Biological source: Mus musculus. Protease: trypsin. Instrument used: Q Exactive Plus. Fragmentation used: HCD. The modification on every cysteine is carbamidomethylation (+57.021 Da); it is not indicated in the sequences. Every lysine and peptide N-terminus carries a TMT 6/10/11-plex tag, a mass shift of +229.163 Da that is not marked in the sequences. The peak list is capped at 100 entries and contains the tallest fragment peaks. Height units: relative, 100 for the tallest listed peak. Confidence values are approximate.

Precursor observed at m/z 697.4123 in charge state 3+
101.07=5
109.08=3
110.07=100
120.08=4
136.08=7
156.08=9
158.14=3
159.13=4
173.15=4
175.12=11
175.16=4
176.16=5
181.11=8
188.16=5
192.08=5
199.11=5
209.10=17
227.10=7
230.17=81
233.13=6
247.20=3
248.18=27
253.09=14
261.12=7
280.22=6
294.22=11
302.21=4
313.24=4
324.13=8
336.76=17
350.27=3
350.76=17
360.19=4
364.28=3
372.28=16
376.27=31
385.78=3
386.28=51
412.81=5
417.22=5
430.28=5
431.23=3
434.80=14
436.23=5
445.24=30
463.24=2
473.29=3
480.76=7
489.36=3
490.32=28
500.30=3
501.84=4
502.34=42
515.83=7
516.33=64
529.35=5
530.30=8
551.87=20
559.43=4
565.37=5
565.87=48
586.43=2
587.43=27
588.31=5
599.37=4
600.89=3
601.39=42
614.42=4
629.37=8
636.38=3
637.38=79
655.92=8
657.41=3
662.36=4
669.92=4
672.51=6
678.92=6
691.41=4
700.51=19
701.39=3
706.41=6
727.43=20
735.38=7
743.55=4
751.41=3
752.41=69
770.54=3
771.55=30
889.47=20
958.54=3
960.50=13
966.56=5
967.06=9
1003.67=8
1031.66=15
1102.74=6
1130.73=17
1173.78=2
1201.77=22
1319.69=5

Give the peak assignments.
110.07 = immonium H, 120.08 = immonium F, 136.08 = immonium Y, 181.11 = int. AH-CO, 209.10 = int. AH, 230.17 = tag ion, 233.13 = int. PY-CO, 253.09 = int. HN[+0.9840], 261.12 = int. PY, 294.22 = b1++, 324.13 = int. AHN[+0.9840], 350.76 = b2++, 360.19 = int. PYV, 376.27 = y1, 386.28 = b3++, 431.23 = int. APYV, 434.80 = b4++, 445.24 = y5++, 473.29 = y2-NH3, 480.76 = y6++, 490.32 = y2, 516.33 = b5++, 559.43 = a1, 565.87 = b6++, 587.43 = b1, 601.39 = b7++, 637.38 = y3, 669.92 = b8++, 672.51 = a2, 691.41 = precursor-H2O+++, 700.51 = b2, 727.43 = b9++, 735.38 = y4-NH3, 743.55 = a3, 752.41 = y4, 771.55 = b3, 889.47 = y5, 960.50 = y6, 1003.67 = a5, 1031.66 = b5, 1102.74 = a6, 1130.73 = b6, 1173.78 = a7, 1201.77 = b7, 1319.69 = y9

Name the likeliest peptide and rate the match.
KIAPYVAHN[+0.9840]FNK (prob. 99%)

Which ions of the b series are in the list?
b1, b2, b3, b4, b5, b6, b7, b8 and b9.

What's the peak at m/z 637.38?
Identity of m/z 637.38: y3 - the last 3 residues (FNK), charge 1+.